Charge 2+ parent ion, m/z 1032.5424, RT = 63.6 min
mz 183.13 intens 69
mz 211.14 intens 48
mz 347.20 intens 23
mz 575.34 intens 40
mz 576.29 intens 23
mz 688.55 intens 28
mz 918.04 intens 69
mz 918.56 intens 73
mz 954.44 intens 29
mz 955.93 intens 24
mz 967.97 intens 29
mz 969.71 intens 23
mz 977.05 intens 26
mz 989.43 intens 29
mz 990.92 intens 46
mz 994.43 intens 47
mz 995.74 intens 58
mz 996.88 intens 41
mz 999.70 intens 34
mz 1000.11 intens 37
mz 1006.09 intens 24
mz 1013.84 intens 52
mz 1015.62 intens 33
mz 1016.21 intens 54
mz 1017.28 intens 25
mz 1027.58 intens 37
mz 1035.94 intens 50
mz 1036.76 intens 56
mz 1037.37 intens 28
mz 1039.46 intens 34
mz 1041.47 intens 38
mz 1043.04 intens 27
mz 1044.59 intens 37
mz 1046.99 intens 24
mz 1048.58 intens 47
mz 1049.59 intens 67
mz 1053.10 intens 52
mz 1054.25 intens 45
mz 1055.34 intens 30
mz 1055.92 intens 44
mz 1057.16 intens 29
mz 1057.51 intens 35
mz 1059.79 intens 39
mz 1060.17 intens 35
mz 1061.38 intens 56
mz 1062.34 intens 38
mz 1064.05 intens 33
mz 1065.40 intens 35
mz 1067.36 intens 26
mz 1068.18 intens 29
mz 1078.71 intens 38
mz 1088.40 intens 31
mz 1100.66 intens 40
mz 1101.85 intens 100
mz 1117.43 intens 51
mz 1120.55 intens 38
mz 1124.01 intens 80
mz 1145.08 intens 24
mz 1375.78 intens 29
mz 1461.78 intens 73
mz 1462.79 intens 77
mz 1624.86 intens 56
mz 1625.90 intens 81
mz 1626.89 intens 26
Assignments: 1462.79 y13 iso1 | 1461.78 y13 | 918.04 y16²⁺ | 1624.86 y14 | 575.34 y5 | 688.55 y6 | 347.20 y3
Match: GTAPIYSDDITELIDLLSK
How sure: fairly confident
Chemical formula: C92H150N20O33
Precursor mass error: +1.4 ppm
Bonds covered: 6 of 18
Organism: Nitrosopumilus maritimus
Neutral mass: 2063.070 Da

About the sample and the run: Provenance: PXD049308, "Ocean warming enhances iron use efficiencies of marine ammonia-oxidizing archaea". Biological source: Nitrosopumilus maritimus SCM1. The study asks how growth temperature and iron availability interact to shape iron requirements and iron use efficiency in the marine ammonia-oxidizing archaeon Nitrosopumilus maritimus SCM1. Cultures were grown at 23, 27 and 32 °C under low-iron (250 nM) and high-iron (1.25 µM) conditions, and whole-cell proteomes were compared. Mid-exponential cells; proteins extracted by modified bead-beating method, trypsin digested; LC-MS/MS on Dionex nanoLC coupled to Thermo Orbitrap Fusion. Protein cleavage by trypsin. MS used: Orbitrap Fusion. Fragment m/z values are accurate only to about 0.5.